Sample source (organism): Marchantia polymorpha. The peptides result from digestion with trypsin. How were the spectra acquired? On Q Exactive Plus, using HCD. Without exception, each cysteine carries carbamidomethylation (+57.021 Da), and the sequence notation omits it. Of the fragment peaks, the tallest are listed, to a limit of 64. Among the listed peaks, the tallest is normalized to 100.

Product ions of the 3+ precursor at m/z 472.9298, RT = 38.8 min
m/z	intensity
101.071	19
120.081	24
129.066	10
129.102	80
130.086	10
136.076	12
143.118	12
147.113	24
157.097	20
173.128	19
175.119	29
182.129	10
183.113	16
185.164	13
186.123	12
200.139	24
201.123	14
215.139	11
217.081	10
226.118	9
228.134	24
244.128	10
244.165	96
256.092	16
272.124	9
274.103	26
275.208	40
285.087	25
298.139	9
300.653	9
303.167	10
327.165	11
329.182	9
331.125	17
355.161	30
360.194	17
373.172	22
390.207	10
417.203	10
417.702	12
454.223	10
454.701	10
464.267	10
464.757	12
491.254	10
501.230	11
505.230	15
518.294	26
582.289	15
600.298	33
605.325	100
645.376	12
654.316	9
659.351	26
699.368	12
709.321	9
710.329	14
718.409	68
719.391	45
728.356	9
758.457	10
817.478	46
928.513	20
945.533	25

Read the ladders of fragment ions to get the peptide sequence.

The precursor ion (m/z 472.9298, charge 3+) has a neutral mass of 1415.768 Da.

y ladder from the C-terminus, baseline water + proton = 19.018:
y1 147.113: +128.095 = K
y2 275.208: +128.095 = K
y? 518.294: +243.086 = a gap, perhaps D + Q, or E + N, or G + W
y? 605.325: +87.031 = S
y? 718.409: +113.084 = L/I
y? 817.478: +99.069 = V
y? 945.533: +128.055 = Q
MH+ minus the last y ion: 471.24 = unidentified residues

b ions read from the N-terminal end; the starting point is a proton (1.007):
b? 157.097: +156.090 = a gap, perhaps R, or G + V
b? 272.124: +115.027 = D
b? 373.172: +101.048 = T
b? 600.298: +227.126 = a gap, perhaps A + R, or L/I + N, or Q + V
b? 699.368: +99.070 = V

Across the two ladders, b 373.172 to the complement of y 945.533: 99.08 = V

Combined: (156.090 Da)DTVQVLS(243.086 Da)KK. These steps give only the mass of each gap. L = Leu or Ile.

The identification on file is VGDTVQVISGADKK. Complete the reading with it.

VG accounts for the 156.090 gap (calc. 156.090).
GAD accounts for the 243.086 gap (calc. 243.086).
Its calculated mass is 1415.762 Da, and the precursor gives 1415.768.

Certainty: secure, 99%
Fragment matches:
imm(Q)	101.071
int(GA)	129.066
a2	129.102
y1-NH3	130.086
y1	147.113
b2	157.097
int(TV-CO)	173.128
int(TV-H2O)	183.113
int(VQ-CO)	200.139
int(TV)	201.123
int(DT)	217.081
int(VQ)	228.134
a3	244.128
int(GDT-H2O)	256.092
b3	272.124
int(GDT)	274.103
y2	275.208
y6^2	303.167
int(TVQ)	329.182
int(SGAD)	331.125
b4-H2O	355.161
b4	373.172
y9-H2O^2	464.267
y9-NH3^2	464.757
y5	518.294
b6-H2O	582.289
b6	600.298
y6	605.325
y13^2	659.351
b7	699.368
y7	718.409
y8	817.478
y9-NH3	928.513
y9	945.533